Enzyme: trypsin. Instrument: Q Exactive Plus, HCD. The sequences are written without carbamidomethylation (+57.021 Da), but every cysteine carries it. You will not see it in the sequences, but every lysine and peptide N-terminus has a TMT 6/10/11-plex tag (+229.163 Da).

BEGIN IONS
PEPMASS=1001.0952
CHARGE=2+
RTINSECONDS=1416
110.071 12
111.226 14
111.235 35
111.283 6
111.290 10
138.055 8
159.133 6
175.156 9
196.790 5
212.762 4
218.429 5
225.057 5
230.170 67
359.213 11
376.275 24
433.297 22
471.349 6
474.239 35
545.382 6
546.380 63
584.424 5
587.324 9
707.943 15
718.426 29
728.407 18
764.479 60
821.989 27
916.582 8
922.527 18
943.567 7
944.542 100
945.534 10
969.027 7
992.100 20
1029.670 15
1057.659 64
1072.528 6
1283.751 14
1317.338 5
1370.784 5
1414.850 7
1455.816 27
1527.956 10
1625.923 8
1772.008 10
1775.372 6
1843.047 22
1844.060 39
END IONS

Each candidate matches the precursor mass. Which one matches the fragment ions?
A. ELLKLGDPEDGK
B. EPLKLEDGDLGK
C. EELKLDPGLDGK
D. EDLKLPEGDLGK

Pick D, EDLKLPEGDLGK. Matched b and y ions per candidate: 5 for A, 10 for B, 7 for C and 18 for D.

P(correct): 99%
Marked peaks: {"cleaved tag": 230.170, "b1": 359.213, "y1": 376.275, "y2": 433.297, "internal LK": 471.349, "b2": 474.239, "y3": 546.380, "b3": 587.324, "y9²⁺": 707.943, "y5": 718.426, "b9²⁺": 728.407, "y10²⁺": 764.479, "y11²⁺": 821.989, "y7": 944.542, "precursor-H2O²⁺": 992.100, "a5": 1029.670, "b5": 1057.659, "b7": 1283.751, "y9": 1414.850, "b9": 1455.816, "y10": 1527.956, "b11": 1625.923}